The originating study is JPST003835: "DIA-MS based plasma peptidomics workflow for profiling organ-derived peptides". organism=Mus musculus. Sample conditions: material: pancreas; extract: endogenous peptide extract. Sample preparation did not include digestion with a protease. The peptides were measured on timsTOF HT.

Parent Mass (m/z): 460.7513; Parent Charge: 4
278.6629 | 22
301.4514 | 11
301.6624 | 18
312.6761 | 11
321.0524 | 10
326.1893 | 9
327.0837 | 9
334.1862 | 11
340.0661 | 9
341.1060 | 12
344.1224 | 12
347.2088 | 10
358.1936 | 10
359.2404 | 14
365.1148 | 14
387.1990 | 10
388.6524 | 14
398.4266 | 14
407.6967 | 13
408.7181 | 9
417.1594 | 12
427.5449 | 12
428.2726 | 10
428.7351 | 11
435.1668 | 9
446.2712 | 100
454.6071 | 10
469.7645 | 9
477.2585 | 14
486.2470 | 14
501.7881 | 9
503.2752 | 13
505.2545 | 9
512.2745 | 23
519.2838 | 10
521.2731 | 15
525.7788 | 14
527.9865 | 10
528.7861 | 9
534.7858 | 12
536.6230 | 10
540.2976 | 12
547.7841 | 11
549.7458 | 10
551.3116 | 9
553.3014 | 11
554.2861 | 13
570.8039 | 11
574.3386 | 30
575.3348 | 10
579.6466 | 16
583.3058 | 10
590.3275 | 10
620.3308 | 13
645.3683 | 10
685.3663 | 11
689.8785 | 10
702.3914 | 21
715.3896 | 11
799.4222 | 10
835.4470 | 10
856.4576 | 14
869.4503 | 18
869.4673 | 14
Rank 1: ATGGNRTKTPGPGAQSALR (near certain, 99%)
Calculated monoisotopic mass: 1838.9711 Da
Precursor error: +2.7 ppm
Annotation: 278.6629 y5-H2O^2, 359.2404 y3, 428.7351 y9^2, 446.2712 y4, 477.2585 y10^2, 512.2745 b11-H2O^2, 521.2731 b11^2, 574.3386 y5, 590.3275 y18^3, 645.3683 y6, 685.3663 y7-NH3, 702.3914 y7, 856.4576 y9, 869.4503 b9-H2O